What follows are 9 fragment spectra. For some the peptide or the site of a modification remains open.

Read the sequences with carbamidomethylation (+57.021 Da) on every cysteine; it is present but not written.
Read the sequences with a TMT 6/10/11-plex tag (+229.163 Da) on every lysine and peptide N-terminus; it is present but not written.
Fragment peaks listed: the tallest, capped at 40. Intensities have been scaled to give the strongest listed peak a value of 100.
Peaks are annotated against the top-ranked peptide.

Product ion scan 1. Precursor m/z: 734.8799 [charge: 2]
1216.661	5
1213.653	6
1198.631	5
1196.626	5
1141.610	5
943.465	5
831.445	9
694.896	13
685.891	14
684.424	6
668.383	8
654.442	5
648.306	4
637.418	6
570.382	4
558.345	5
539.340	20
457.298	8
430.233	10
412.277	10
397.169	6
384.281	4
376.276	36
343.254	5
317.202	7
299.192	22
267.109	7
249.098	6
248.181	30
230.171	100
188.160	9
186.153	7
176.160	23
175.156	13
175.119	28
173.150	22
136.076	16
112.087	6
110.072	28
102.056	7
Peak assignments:
* 376.276 = y1
* 539.340 = y2
* 668.383 = y3
* 831.445 = y4
* 397.169 = b1
* 412.277 = b2-H3PO4
* 685.891 = p-H3PO4++
* 102.056 = immonium E
* 136.076 = immonium Y
* 230.171 = intact tag
Proposed peptide: S(+79.97)LQYEYK [strong, 95%]
Chemical formula: C59[13C]8H104N11[15N]2O21P | Calculated mass: 1467.7416 Da | Precursor mass error: +2.5 ppm | Bond coverage: 5 of 6 | Organism: Homo sapiens | Measured neutral mass: 1467.745 Da | Order not fixed by the main ion series: L2-Q3

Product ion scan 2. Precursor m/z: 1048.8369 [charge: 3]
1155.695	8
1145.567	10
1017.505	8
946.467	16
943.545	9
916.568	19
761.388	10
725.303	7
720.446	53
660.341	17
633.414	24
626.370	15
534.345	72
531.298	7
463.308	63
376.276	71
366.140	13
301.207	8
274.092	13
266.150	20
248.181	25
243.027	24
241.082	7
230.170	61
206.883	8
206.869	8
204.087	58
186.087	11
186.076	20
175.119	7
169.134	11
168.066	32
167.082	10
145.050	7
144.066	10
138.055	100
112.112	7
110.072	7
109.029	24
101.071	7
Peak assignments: -
Proposed peptide: unidentified
Measured neutral mass: 3143.489 Da

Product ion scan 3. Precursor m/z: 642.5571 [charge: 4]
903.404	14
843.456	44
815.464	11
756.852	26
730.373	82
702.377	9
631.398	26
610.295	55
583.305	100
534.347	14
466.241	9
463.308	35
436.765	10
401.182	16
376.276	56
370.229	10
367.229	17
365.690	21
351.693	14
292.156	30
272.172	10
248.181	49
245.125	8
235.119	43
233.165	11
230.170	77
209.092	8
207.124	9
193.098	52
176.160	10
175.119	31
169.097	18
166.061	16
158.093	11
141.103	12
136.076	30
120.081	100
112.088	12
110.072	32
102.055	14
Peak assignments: -
Proposed peptide: no peptide assigned
Measured neutral mass: 2566.199 Da

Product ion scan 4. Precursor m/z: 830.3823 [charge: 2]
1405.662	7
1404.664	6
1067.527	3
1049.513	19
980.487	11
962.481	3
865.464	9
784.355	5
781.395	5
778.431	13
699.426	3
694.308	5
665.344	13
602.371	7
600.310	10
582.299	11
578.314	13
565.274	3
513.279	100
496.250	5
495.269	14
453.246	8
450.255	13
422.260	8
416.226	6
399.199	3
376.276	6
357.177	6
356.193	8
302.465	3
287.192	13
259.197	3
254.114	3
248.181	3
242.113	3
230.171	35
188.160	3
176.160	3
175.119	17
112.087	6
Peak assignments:
* 175.119 = y1
* 416.226 = y4
* 513.279 = y5
* 287.192 = b1
* 450.255 = b2
* 578.314 = b3
* 665.344 = b4
* 778.431 = b5
* 865.464 = b6
* 980.487 = b7
* 399.199 = y4-NH3
* 495.269 = y5-H2O
* 496.250 = y5-NH3
* 582.299 = y6-H3PO4
* 784.355 = y8-H3PO4
* 962.481 = b7-H2O
* 1049.513 = b8-H3PO4
* 259.197 = a1
* 422.260 = a2
* 781.395 = p-H3PO4++
* 242.113 = int. PGS
* 112.087 = immonium R-NH3
* 230.171 = intact tag
Proposed peptide: GYQSLSDS(+79.97)PPGSR [very strong, 99%]
Chemical formula: C64[13C]4H108N18[15N]O27P | Calculated mass: 1658.7504 Da | Precursor mass error: -0.2 ppm | Bond coverage: 10 of 12 | Organism: Homo sapiens | Measured neutral mass: 1658.750 Da | Order not fixed by the main ion series: P10-S12

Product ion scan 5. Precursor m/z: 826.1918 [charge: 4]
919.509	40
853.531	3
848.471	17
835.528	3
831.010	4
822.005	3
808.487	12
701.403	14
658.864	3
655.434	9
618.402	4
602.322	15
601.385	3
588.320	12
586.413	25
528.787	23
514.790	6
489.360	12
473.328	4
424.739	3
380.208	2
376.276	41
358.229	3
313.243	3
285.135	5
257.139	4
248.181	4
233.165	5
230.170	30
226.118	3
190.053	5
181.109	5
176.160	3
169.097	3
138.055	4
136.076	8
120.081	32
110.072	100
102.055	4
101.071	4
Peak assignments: -
Proposed peptide: no peptide assigned
Measured neutral mass: 3300.738 Da

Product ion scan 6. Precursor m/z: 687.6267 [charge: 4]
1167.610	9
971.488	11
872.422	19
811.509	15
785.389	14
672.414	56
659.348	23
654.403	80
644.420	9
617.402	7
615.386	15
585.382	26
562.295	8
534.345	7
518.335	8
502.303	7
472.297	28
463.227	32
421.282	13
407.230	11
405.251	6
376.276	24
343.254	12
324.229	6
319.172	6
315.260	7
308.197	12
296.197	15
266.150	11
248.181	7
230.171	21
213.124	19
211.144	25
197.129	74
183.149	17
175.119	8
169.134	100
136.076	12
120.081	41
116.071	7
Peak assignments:
* 175.119 = y1
* 319.172 = y3
* 463.227 = y5
* 562.295 = y6
* 659.348 = y7
* 343.254 = b1
* 472.297 = b2
* 585.382 = b3
* 672.414 = b4
* 785.389 = y9-H3PO4
* 872.422 = y10-H3PO4
* 971.488 = y11-H3PO4
* 1167.610 = y13-H3PO4
* 654.403 = b4-H2O
* 315.260 = a1
* 644.420 = a4
* 169.134 = int. PV-CO
* 183.149 = int. PL-CO
* 197.129 = int. PV
* 211.144 = int. PL
* 296.197 = int. VPV
* 308.197 = int. PPL
* 324.229 = int. PLL
* 405.251 = int. PPPL
* 421.282 = int. PPLL
* 502.303 = int. PPPPL
* 518.335 = int. PPPLL
* 615.386 = int. PPPPLL
* 617.402 = int. PPLLPV
* 230.171 = intact tag
Proposed peptide: LELSPPPPLLPVPVVSGS(+79.97)PVGSSGR [very strong, 98%]
Chemical formula: C119[13C]4H205N29[15N]O38P | Calculated mass: 2746.4873 Da | Precursor mass error: -3.5 ppm | Bond coverage: 9 of 24 | Measured neutral mass: 2746.478 Da | Order not fixed by the main ion series: P5-S18, G21-S22, S23-G24

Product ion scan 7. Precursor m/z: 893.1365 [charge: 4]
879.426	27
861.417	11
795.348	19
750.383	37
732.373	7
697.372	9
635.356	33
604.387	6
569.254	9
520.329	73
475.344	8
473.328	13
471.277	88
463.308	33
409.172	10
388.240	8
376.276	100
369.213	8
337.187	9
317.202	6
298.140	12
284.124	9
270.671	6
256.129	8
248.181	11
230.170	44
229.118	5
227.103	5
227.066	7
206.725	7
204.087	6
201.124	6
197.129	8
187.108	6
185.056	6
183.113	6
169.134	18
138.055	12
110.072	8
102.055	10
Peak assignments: -
Proposed peptide: none found
Measured neutral mass: 3568.517 Da

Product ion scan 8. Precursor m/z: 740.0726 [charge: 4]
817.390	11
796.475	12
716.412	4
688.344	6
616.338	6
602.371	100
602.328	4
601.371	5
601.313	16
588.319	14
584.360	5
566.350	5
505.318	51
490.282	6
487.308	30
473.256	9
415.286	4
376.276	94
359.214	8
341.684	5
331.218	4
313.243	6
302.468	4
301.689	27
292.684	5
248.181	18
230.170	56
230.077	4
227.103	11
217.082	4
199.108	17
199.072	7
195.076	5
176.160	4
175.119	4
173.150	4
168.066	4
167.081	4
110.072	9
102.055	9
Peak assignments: -
Proposed peptide: unassigned
Measured neutral mass: 2956.261 Da

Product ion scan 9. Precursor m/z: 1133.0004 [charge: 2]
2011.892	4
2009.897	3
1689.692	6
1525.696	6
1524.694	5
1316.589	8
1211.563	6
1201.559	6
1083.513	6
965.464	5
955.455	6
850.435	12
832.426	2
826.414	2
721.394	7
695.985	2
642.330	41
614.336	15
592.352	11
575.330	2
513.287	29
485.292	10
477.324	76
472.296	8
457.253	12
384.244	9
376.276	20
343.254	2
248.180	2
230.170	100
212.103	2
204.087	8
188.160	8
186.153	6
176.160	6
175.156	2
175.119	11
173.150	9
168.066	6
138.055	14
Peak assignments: -
Proposed peptide: unassigned
Measured neutral mass: 2263.986 Da

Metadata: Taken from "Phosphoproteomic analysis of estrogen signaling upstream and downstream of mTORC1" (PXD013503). This sample is of Homo sapiens origin. Measured on Q Exactive.